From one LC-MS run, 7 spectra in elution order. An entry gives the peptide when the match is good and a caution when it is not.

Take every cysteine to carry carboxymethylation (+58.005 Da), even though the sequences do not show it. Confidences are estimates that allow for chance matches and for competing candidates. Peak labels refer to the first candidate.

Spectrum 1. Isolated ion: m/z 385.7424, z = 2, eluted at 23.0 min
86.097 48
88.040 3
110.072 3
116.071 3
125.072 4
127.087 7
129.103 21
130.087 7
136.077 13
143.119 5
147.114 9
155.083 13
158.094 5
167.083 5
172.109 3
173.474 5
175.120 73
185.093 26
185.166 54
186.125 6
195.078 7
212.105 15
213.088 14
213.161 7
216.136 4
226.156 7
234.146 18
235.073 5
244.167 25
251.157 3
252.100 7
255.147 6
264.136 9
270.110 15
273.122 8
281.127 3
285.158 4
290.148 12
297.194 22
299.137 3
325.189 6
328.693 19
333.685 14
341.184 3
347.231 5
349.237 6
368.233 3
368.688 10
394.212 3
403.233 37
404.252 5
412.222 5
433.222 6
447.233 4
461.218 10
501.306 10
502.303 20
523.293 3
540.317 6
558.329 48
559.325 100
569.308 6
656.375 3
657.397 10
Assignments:
- y1 +K, 147.114
- y2 +S, 234.146
- y3 +L, 347.231
- y4 +G, 404.252
- y5 +P, 501.306
- y5(2+), 251.157
- y6 +G, 558.329
- y7 +V, 657.397
- b2 +LV, 213.161
- y1-H2O, 129.103
- y1-NH3, 130.087
- y2-H2O, 216.136
- y6-H2O, 540.317
- a2, 185.166
- GPG internal, 212.105
- GPGL internal, 325.189
- immonium L/I, 86.097
What it could be:
- LVGPGLSK, 0.99
Probably mixed in: DPGVLDR/2 at m/z 386.20, with y1 175.120, b2 213.088, b3 270.110, y2 290.148, y3 403.233, y4 502.303, y5 559.325, y6 656.375

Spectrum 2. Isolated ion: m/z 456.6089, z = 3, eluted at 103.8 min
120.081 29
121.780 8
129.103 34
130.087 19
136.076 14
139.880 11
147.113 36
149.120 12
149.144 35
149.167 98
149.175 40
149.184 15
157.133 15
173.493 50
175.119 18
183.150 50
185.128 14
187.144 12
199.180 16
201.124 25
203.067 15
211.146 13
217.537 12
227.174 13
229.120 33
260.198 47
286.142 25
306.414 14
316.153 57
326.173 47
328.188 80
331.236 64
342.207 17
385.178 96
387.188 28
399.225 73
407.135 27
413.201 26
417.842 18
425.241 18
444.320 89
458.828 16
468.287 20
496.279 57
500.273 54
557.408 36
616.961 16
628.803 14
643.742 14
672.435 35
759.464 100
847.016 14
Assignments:
- y1 +K, 147.113
- y2 +I, 260.198
- y3 +A, 331.236
- y4 +I, 444.320
- y5 +I, 557.408
- y6 +D, 672.435
- y7 +S, 759.464
- b2 +LD, 229.120
- b3 +V, 328.188
- b4 +A, 399.225
- b5 +P, 496.279
- y1-H2O, 129.103
- y1-NH3, 130.087
- a2, 201.124
- a5, 468.287
- DVA internal, 286.142
- ISD internal, 316.153
- DII internal, 342.207
What it could be:
- LDVAPISDIIAIK, 0.99

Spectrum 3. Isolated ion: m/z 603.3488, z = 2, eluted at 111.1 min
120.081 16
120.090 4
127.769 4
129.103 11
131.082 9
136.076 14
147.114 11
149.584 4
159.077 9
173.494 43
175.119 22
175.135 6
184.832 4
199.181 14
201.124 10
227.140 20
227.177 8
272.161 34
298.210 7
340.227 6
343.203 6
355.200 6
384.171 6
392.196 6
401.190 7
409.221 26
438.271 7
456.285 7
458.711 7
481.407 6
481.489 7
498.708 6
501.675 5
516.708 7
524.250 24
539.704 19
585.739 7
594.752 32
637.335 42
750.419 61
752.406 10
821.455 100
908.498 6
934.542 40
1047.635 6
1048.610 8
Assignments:
- y1 +R, 175.119
- y3 +AY, 409.221
- y4 +D, 524.250
- y5 +L, 637.335
- y6 +L, 750.419
- y7 +A, 821.455
- y8 +L, 934.542
- y9 +L, 1047.635
- b2 +SA, 159.077
- b3 +L, 272.161
- b5 +LA, 456.285
- y3-NH3, 392.196
- b5-H2O, 438.271
- a2, 131.082
- LL-CO internal, 199.181
- LL internal, 227.177
- immonium Y, 136.076
What it could be:
- SALLALLDAYR, 0.99

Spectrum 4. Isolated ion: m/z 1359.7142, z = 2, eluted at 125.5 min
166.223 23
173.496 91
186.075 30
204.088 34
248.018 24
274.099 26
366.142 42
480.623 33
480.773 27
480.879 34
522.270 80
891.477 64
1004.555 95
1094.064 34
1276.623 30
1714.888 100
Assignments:
- y12, 1276.623
- y16, 1714.888
- b5, 522.270
- b8 +LQQ, 891.477
- b9 +L, 1004.555
What it could be:
- DAVHVLQQLPLLDAMQESSQGVLAR, 0.60

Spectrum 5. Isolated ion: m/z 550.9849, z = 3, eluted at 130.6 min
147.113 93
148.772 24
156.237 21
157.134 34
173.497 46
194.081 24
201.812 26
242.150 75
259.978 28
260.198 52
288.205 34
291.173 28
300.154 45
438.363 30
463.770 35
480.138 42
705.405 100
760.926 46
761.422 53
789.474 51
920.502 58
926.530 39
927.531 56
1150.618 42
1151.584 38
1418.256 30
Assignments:
- y1 +K, 147.113
- y2 +L, 260.198
- y6, 789.474
- y7 +H, 926.530
- y7(2+), 463.770
- y12(2+), 705.405
- b2 +LQ, 242.150
- y13-NH3(2+), 760.926
- ALD internal, 300.154
- y13-NH3(2+)+i, 761.422
What it could be:
- LQALDLAHWLMVLK, 0.90

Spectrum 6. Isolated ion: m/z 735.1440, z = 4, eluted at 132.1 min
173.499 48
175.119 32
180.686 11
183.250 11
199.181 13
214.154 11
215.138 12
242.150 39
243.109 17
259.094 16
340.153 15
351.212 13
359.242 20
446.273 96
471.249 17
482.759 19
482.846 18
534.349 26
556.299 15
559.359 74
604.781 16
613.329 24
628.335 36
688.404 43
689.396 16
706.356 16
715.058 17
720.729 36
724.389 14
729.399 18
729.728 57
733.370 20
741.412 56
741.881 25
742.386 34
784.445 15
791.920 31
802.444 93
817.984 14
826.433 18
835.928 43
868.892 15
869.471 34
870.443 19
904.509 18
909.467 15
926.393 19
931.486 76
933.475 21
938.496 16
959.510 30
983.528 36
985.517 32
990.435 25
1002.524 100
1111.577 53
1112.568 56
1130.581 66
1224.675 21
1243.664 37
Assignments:
- y1 +R, 175.119
- y3 +LA, 359.242
- y4 +S, 446.273
- y5 +L, 559.359
- y6 +E, 688.404
- y7 +N, 802.444
- y8 +E, 931.486
- y9 +A, 1002.524
- y10 +Q, 1130.581
- y11 +L, 1243.664
- b5, 628.335
- b6 +L, 741.412
- b7 +Q, 869.471
- b9 +GG, 983.528
- b10 +Q, 1111.577
- b10(2+), 556.299
- b11 +I, 1224.675
- b13(2+) +EE, 741.881
- b16(2+) +VIL, 904.509
- y7-H2O, 784.445
- y10-H2O, 1112.568
- y11-H2O(2+), 613.329
- b6-NH3, 724.389
- b8-NH3, 909.467
- b13-NH3(2+), 733.370
- b17-H2O(2+), 959.510
- QL-CO internal, 214.154
- QL internal, 242.150
- QGG internal, 243.109
- EE internal, 259.094
- IEEV internal, 471.249
- b13(2+)+i, 742.386
What it could be:
- KLEEQLQGGQIEEVILQAENELSLAR, 0.99

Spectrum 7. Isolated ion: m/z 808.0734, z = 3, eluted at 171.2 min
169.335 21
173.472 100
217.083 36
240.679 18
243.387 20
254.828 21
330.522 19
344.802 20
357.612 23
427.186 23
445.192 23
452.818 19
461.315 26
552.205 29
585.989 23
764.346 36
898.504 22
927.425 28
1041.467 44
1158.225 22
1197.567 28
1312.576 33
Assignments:
- y4, 552.205
- y6 +LV, 764.346
- y7 +Y, 927.425
- y8 +N, 1041.467
- y10 +GV, 1197.567
- y11 +D, 1312.576
- b2 +SE, 217.083
- b4 +VE, 445.192
- b8, 898.504
- b4-H2O, 427.186
What it could be:
- SEVELVQIVIDGVNYLVDCEK, 0.90

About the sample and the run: The sample was prepared from Sus scrofa. Protein digestion was performed with trypsin. Spectra from Orbitrap Fusion.